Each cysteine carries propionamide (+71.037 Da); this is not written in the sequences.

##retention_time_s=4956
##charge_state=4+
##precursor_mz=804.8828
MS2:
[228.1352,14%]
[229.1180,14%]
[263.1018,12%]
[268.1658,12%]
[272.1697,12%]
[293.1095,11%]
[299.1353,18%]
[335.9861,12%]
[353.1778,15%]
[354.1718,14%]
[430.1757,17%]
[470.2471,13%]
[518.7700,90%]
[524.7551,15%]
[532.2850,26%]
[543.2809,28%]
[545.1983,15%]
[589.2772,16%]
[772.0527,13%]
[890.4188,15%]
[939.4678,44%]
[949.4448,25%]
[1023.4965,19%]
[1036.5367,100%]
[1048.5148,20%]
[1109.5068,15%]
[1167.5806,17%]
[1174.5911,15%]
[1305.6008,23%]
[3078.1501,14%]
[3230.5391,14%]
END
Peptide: NPVNYFAE(me)VEQLAFDPSNMPPGIEPSPDK (prob. 0.35)
Precursor neutral mass: 3215.502 Da
Peak annotations:
y10 1036.5367
y10(2+) 518.7700
y9 939.4678
y5 543.2809
b8 949.4448
b11 1305.6008
b9 1048.5148
int PSN 299.1353
y11 1167.5806
int PSNM 430.1757
int VE 229.1180
y9(2+) 470.2471
int PGI 268.1658
int FD 263.1018

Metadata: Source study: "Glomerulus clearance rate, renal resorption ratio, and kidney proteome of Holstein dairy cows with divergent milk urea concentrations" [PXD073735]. The origin of the sample is Bos taurus. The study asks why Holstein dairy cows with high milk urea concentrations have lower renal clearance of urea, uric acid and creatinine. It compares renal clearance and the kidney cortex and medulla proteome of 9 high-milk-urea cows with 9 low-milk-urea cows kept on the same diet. Sample details: strain: German Holstein; material: kidney cortex and medulla; medium: total mixed ration, 15% crude protein. Digestion protease: trypsin. The peptides were measured on Q Exactive HF.